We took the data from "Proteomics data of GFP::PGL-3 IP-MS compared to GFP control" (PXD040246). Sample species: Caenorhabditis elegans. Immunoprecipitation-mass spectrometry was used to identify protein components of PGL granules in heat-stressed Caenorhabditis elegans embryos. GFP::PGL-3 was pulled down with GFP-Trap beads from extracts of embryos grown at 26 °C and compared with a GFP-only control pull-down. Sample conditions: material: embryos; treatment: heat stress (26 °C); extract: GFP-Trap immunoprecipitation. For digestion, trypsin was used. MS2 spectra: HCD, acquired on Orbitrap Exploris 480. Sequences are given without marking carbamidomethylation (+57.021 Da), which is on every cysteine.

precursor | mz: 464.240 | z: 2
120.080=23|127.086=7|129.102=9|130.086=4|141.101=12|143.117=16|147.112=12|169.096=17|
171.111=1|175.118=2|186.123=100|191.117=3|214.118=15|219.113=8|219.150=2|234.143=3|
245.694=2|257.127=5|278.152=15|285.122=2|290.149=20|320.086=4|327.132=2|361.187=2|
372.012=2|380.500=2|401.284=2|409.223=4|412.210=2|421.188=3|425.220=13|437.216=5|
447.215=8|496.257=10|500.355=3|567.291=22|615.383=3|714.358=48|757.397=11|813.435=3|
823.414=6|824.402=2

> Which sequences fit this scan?
NVFAAFMK [high, 99%]

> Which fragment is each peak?
120.080 (imm(F)), 129.102 (y1-H2O), 130.086 (y1-NH3), 147.112 (y1), 186.123 (a2), 191.117 (FA-CO internal), 214.118 (b2), 219.113 (FA internal), 278.152 (y2), 290.149 (FAA internal), 361.187 (b3), 421.188 (AAFM internal), 425.220 (y3), 437.216 (FAAF internal), 496.257 (y4), 567.291 (y5), 714.358 (y6), 813.435 (y7)

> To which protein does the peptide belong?
Translation initiation factor eIF2B subunit epsilon (eif-2bepsilon, Q18994), residues 532 to 539.

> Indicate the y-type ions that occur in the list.
y1, y2, y3, y4, y5, y6 and y7.

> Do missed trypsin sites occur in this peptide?
Missed cleavages: none.

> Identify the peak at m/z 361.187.
The peak at m/z 361.187 is b3: the first 3 residues (NVF), charge 1+.